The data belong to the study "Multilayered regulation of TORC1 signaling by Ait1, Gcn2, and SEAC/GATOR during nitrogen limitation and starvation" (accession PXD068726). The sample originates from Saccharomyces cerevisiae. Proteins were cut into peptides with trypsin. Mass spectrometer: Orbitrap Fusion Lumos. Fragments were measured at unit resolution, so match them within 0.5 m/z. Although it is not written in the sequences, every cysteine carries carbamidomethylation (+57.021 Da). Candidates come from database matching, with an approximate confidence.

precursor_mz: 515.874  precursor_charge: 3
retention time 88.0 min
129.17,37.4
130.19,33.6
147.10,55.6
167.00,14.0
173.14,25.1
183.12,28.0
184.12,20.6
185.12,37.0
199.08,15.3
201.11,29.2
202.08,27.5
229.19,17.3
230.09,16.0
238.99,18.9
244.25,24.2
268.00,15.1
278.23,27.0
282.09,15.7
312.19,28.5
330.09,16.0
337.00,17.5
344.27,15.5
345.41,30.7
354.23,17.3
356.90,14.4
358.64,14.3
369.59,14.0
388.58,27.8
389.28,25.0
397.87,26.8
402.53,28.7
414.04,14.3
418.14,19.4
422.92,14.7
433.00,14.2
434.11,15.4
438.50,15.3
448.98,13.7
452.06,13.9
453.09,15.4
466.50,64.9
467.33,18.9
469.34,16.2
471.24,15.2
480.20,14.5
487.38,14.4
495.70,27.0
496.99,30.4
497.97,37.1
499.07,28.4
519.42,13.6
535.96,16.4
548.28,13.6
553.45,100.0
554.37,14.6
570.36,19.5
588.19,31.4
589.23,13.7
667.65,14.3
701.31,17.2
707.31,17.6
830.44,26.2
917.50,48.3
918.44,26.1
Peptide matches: {"NDLDDVS(ph)HYEMK": "confident"}
Calculated monoisotopic mass: 1544.5854 Da | Intensity explained: 18% | Protein match: High-affinity glutamine permease (GNP1, P48813) | Protein positions: 23-34 | Taxon: Saccharomyces cerevisiae | Precursor neutral mass: 1544.600 Da
Annotated peaks:
y1	147.10
y2	278.23
y5	707.31
y7 2+	487.38
y1-H2O	129.17
y9-H3PO4 2+	553.45
y4 or b9 2+	570.36